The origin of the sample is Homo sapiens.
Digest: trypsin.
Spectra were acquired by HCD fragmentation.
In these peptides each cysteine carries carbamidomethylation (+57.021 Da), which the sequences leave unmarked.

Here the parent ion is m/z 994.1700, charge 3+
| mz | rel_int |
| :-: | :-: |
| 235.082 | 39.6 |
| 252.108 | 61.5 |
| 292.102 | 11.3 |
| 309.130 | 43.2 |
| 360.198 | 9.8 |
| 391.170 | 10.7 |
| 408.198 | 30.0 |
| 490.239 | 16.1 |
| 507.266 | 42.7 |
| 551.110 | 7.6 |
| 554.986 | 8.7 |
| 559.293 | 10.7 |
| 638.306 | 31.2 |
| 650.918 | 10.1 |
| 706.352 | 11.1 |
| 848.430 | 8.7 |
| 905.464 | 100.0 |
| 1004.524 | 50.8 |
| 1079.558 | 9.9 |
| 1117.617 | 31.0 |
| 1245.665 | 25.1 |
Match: NHGVVMPDANKENTLNQLVGAAFGAAGQR selected as M+1
Conf.: fairly confident
Modified residues: none | Monoisotopic mass: 2978.4781 Da | Share of listed intensity explained: 92% | Protein's organism: Homo sapiens | Observed mass: 2979.488 Da (M+1 peak) | Residues the ladder does not order: N1-H2, P7-N16, A21-F23, G24-A26, G27-R29
Ions assigned:
* 235.08 = b(2)-NH3
* 252.11 = b(2)
* 292.10 = b(3)-NH3
* 309.13 = b(3)
* 360.20 = y(3)
* 391.17 = b(4)-NH3
* 408.20 = b(4)
* 490.24 = b(5)-NH3
* 507.27 = b(5)
* 559.29 = y(6)
* 638.31 = b(6)
* 848.43 = y(9)
* 905.46 = y(10)
* 1004.52 = y(11)
* 1117.62 = y(12)
* 1245.67 = y(13)